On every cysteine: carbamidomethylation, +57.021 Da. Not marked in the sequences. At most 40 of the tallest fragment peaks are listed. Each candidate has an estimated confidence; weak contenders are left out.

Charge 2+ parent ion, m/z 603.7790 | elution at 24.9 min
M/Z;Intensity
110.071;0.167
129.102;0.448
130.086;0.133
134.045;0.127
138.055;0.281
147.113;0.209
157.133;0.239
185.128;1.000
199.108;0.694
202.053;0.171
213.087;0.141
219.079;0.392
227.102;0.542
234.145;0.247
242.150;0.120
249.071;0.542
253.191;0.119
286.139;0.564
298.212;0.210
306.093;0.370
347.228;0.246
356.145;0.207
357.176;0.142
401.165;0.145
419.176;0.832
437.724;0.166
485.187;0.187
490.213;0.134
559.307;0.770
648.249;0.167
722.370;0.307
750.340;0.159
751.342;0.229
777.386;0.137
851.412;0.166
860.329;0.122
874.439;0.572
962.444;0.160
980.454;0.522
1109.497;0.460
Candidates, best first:
1. PEEEYPDLSK [almost certain, 99%]
Modifications: none; Backbone bonds with an ion: 8 of 9; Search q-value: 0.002; Taxon: Homo sapiens
Peak assignments: 129.10 is y1-H2O | 130.09 is y1-NH3 | 147.11 is y1 | 199.11 is a2 | 213.09 is int(PD) | 227.10 is b2 | 234.15 is y2 | 347.23 is y3 | 356.15 is b3 | 485.19 is b4 | 559.31 is y5 | 648.25 is b5 | 722.37 is y6 | 851.41 is y7 | 860.33 is b7 | 962.44 is y8-H2O | 980.45 is y8 | 1109.50 is y9

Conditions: organism=Homo sapiens. The sample: material: right atrium biopsy; clinical group: mitral valve regurgitation; fraction: 2. The protease here was trypsin. MS instrument: Q Exactive | fragmentation: HCD.